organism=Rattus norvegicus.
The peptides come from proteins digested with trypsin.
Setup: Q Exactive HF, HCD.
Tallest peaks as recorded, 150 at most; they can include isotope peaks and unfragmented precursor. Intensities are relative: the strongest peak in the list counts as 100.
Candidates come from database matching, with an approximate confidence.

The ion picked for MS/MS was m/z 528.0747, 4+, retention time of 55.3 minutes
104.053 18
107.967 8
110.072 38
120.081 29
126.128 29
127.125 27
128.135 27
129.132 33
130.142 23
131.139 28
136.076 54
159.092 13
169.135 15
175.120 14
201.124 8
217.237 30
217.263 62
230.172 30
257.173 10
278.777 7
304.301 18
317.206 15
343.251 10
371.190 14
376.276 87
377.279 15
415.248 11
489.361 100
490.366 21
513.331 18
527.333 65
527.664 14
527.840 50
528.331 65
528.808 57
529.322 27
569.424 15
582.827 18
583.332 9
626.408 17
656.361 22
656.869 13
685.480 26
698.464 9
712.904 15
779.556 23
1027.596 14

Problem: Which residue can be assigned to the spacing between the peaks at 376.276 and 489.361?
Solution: Spacing 113.085 -> leucine or isoleucine (L/I), residue mass 113.084.

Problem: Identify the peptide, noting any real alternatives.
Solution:
1. [TMT6plex]-SPLVAAMQHFLPVLK[TMT6plex] 0.99

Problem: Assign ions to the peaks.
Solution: {"489.361": "y2", "376.276": "y1", "110.072": "imm. H", "129.132": "reporter", "230.172": "whole tag", "126.128": "reporter", "120.081": "imm. F", "131.139": "reporter", "128.135": "reporter", "127.125": "reporter", "685.480": "y4", "130.142": "reporter", "656.361": "b10++", "490.366": "y2 13C", "582.827": "b9++", "104.053": "imm. M", "626.408": "b4", "317.206": "b1", "712.904": "b11++", "377.279": "y1 13C", "1027.596": "b8", "656.869": "b10++ 13C", "343.251": "y4++", "583.332": "int PLVAAM"}

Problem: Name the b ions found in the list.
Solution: b1, b4, b8, b9, b10 and b11.

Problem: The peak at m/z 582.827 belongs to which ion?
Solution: The peak at m/z 582.827 is b9++: the first 9 residues (SPLVAAMQH), charge 2+.

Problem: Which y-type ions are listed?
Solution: y1, y2 and y4.